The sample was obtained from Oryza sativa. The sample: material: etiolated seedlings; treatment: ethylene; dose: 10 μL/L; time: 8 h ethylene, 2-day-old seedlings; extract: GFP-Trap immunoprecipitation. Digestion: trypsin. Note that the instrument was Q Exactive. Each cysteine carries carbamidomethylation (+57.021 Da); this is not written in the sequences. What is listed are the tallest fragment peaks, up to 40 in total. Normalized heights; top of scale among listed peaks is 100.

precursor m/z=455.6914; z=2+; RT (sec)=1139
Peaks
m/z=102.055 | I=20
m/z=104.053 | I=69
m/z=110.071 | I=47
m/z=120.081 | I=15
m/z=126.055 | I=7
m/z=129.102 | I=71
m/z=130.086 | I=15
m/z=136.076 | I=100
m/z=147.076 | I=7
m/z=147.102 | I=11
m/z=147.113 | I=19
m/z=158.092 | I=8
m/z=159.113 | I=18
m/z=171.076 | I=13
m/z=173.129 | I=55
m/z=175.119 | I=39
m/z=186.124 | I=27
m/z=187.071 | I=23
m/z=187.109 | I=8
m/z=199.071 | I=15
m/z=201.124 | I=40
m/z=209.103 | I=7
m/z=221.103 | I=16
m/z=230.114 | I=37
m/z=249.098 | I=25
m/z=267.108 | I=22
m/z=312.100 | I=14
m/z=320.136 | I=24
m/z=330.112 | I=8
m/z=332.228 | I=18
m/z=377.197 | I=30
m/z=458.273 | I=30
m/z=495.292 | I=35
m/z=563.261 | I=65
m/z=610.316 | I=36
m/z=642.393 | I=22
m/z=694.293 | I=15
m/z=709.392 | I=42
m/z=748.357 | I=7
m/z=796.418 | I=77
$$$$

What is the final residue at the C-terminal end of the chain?
Arginine, symbol R.

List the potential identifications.
ESMGEAMR
Estimated confidence: 95%

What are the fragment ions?
imm(M) at 104.053, y5 at 563.261, y1 at 175.119, y3 at 377.197, a1 at 102.055, b2-H2O at 199.071, y6 at 694.293, y1-NH3 at 158.092, b3-H2O at 330.112

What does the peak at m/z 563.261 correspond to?
For m/z 563.261, the assignment is y5: the last 5 residues (GEAMR), charge 1+.

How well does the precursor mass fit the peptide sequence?
The computed m/z is 455.6915; the error is therefore -0.2 ppm.

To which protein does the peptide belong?
OSJNBa0033G05.3 protein (Os04g0643100, A0A5S6RDJ1), residues 57 to 64; number of other genes with the same peptide: 1.

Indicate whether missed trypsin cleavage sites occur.
None present.